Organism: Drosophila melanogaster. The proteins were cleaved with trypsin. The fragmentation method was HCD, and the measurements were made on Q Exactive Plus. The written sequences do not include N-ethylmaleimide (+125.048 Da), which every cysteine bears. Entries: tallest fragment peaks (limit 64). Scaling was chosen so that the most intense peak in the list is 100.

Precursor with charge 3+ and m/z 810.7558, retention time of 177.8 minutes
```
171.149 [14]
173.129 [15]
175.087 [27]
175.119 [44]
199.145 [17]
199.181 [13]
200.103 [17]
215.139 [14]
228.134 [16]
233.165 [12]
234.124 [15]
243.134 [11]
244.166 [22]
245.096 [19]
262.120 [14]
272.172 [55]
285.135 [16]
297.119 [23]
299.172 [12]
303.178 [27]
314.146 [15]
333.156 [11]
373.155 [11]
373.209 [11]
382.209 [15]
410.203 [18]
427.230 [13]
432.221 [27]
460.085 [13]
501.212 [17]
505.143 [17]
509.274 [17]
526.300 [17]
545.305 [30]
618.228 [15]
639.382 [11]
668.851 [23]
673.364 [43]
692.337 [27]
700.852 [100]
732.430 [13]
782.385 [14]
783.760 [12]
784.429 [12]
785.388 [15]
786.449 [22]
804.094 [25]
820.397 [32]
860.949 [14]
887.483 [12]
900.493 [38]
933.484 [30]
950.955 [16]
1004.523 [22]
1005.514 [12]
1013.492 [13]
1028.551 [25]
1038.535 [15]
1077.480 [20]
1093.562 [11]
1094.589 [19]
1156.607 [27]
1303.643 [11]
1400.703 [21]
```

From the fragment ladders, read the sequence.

Precursor record: m/z 810.7558 | charge 3+ | neutral mass 2429.246 Da.

y ions in order from the C-terminus, measured from water plus a proton (19.018):
y1 175.119: +156.101 = R
y2 303.178: +128.059 = Q
y3 432.221: +129.043 = E
y4 545.305: +113.084 = L/I
y5 673.364: +128.059 = Q
y6 786.449: +113.085 = L/I
y7 900.493: +114.044 = N
y8 1028.551: +128.058 = Q
y9 1156.607: +128.056 = Q
y10 1303.643: +147.036 = M(+15.99)
y11 1400.703: +97.060 = P
Difference between MH+ and the last y ion: 1029.55 = a stretch that the mass alone does not identify

We read the b series from the N-terminus, starting from a proton (1.007):
b2 200.103: +199.096 = maybe A + Q; order not shown
b3 314.146: +114.043 = N
b4 427.230: +113.084 = L/I
b5 526.300: +99.070 = V
b6 639.382: +113.082 = L/I

From b 639.382, y 1400.703 and the neutral mass: 391.18 = a stretch that the mass alone does not identify

Together the steps give [199.096]NLVL[391.18]PM[Oxidation]QQNLQLEQR, with each open stretch written as its mass. Read L as L or I.

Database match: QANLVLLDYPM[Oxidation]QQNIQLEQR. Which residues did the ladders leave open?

QA accounts for the 199.096 gap (calc. 199.096).
LDY accounts for the 391.18 gap (calc. 391.174).
The peptide's calculated mass is 2429.237 Da.

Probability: 0.99
Marked peaks: 175.12 is y1; 200.10 is b2; 215.14 is int LE-28; 228.13 is int NL; 243.13 is int LE; 245.10 is int PM[Oxidation]; 297.12 is b3-17; 299.17 is int ANL; 303.18 is y2; 314.15 is b3; 373.16 is int PM[Oxidation]Q; 410.20 is b4-17; 427.23 is b4; 432.22 is y3; 501.21 is int PM[Oxidation]QQ; 509.27 is b5-17; 526.30 is b5; 545.31 is y4; 639.38 is b6; 668.85 is y11-64(2+); 673.36 is y5; 692.34 is y11-17(2+); 700.85 is y11(2+); 782.39 is y12(2+); 786.45 is y6; 900.49 is y7; 1028.55 is y8; 1156.61 is y9; 1303.64 is y10; 1400.70 is y11
Probably co-isolated: CM[Oxidation]ELALGDVM[Oxidation]NIR, 2+, precursor 811.37. Ions: 505.14 is b3; 618.23 is b4; 820.40 is y7; 933.48 is y8; 1004.52 is y9